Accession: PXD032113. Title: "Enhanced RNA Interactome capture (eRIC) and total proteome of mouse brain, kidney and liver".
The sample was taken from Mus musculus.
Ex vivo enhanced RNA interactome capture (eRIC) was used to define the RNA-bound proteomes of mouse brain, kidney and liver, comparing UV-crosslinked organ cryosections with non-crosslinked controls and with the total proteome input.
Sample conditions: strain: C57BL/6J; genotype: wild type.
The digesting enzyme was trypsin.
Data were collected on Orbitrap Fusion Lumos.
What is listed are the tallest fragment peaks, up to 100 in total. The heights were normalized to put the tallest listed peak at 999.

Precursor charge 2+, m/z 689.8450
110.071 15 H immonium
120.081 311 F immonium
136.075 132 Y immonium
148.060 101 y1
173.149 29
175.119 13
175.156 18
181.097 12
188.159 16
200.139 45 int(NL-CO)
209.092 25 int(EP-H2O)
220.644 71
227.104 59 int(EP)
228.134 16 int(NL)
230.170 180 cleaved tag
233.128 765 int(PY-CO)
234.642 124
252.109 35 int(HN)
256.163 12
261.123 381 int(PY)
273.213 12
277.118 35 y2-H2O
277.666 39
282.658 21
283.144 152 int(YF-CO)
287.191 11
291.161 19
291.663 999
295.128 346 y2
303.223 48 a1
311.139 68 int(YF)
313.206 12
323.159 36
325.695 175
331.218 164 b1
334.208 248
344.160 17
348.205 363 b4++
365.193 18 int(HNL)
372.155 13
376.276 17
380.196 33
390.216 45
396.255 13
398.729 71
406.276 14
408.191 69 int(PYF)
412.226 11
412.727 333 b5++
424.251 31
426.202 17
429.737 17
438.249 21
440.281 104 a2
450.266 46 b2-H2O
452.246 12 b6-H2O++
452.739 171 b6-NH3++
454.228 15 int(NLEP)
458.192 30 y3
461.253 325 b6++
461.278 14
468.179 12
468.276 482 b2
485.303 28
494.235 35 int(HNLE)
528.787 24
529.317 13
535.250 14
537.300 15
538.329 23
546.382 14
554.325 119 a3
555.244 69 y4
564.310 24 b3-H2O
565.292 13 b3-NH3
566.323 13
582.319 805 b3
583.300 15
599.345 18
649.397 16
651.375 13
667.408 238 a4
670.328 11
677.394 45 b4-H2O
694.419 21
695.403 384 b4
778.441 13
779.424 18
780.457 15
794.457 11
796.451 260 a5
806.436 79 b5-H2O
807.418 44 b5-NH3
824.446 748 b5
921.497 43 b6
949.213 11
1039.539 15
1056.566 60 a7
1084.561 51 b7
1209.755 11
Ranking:
  [+229.1629]-THNLEPYFE: confident
PTMs: a TMT 6/10/11-plex tag on the N-terminus
Formula: C61[13C]4H92N13[15N]O19
Calculated mass: 1377.6768 Da
Error: -1.0 ppm
Bond coverage: 8 of 8
From protein: Keratin, type II cytoskeletal 1 (KRT1, P04264)
Position in protein: 224-232
Organism: Homo sapiens